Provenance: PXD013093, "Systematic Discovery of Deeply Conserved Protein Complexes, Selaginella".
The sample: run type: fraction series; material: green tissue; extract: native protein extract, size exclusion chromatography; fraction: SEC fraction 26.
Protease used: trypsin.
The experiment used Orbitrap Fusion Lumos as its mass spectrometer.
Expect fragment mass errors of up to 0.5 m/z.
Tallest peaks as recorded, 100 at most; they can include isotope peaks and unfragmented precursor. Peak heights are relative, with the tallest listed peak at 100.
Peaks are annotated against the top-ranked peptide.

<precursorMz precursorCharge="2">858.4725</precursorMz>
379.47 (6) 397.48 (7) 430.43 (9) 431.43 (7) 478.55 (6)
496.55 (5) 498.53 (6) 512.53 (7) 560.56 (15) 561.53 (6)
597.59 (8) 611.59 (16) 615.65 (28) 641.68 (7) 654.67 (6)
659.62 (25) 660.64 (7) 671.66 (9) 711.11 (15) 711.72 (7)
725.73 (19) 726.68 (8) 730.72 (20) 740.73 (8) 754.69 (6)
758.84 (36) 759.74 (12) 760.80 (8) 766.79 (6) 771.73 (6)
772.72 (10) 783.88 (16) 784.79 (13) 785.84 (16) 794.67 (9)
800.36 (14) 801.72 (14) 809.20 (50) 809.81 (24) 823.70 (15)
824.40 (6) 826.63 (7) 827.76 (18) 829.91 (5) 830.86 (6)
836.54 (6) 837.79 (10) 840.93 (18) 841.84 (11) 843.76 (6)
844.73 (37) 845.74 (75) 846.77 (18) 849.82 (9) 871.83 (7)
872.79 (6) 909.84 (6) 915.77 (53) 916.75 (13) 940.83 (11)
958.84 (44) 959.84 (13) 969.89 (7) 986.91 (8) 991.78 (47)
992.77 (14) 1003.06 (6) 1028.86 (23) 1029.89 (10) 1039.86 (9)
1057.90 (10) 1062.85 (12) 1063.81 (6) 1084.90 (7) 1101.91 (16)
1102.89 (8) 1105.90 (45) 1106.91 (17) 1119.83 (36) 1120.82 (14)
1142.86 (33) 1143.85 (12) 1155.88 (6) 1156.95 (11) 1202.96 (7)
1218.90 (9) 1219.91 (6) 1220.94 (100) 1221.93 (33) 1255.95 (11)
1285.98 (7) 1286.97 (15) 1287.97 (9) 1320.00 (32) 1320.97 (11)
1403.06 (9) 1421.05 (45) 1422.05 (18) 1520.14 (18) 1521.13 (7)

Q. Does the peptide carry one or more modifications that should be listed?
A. No, none to report.

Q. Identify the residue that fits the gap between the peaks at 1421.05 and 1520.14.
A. The step is 99.09; valine (V) has residue mass 99.07 and matches it.

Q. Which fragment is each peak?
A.
mz,ion
1220.94,y10
845.74,y7
809.20,y14++
1105.90,y9
1421.05,y12
958.84,y8
758.84,y6 or b7
1221.93,y10 isotope
1320.00,y11
659.62,y5
730.72,a7
827.76,y7-H2O
1422.05,y12 isotope
846.77,y7 isotope
1520.14,y13
1106.91,y9 isotope
611.59,b6
785.84,b14++
560.56,y4
711.11,y12++
959.84,y8 isotope
1320.97,y11 isotope
940.83,b9-H2O or y8-H2O
1156.95,b11
1057.90,b10
1039.86,b10-H2O
849.82,precursor-H2O++
1403.06,y12-H2O
1521.13,y13 isotope
1202.96,y10-H2O
641.68,y5-H2O
397.48,b4
1285.98,b12
871.83,b8
561.53,y4 isotope
843.76,a8
478.55,b5-H2O
379.47,b4-H2O
496.55,b5

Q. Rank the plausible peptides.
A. VPVTVDFISVVEFHK
Assignment confidence: near certain, 99%